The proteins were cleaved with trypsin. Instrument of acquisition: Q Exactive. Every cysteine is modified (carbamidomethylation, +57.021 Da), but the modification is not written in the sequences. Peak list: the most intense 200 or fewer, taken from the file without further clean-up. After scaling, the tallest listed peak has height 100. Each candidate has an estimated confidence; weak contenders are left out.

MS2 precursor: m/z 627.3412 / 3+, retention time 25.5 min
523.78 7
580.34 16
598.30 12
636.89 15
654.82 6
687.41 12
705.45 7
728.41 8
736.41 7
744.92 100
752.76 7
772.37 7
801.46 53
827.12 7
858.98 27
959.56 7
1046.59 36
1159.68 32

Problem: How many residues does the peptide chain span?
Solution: The peptide has 16 residues.

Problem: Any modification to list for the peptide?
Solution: Yes: deamidation on N4.

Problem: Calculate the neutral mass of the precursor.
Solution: 1879.002 Da; that is (m/z − 1.00728) times 3.

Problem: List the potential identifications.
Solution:
1. YDLN[Deamidated]TIISSKPKDEKK - high, 99%

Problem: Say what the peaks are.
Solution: 744.92 is y_13++; 801.46 is y_14++; 1046.59 is y_9; 1159.68 is y_10; 858.98 is y_15++; 580.34 is y_10++; 636.89 is y_11++; 687.41 is y_12++; 959.56 is y_8; 736.41 is y_13-NH3++